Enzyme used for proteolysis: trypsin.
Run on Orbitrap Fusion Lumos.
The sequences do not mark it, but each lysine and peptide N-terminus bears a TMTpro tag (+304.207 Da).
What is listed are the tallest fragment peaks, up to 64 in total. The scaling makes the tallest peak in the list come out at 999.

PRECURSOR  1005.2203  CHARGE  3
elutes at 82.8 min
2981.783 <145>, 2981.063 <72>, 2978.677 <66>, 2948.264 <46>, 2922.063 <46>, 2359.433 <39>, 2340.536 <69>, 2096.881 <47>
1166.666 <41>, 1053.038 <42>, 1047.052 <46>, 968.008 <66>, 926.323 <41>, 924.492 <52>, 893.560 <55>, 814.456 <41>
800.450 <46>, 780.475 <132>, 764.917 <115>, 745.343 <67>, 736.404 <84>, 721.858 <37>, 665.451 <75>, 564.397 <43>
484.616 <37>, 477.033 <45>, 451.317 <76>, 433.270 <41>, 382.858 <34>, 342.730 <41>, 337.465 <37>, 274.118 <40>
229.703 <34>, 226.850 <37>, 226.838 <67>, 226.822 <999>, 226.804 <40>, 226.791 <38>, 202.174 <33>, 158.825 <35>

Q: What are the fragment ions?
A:
| m/z | ion |
|---|---|
| 433.270 | b1 |
| 451.317 | y1 |
| 564.397 | y2 |
| 665.451 | y3 |
| 736.404 | b7^2+ |
| 764.917 | b8^2+ |
| 780.475 | y4 |
| 814.456 | b9^2+ |
| 893.560 | y5 |
| 924.492 | b11^2+ |
| 968.008 | b12^2+ |
| 1166.666 | y7 |

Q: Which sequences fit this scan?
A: QKEQFSDGVGYSWIDTLK
Reliability: 99%

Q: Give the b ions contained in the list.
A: b1, b7, b8, b9, b11 and b12.

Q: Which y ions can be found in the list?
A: y1, y2, y3, y4, y5 and y7.

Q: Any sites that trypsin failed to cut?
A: 1; cleavage was missed after K2.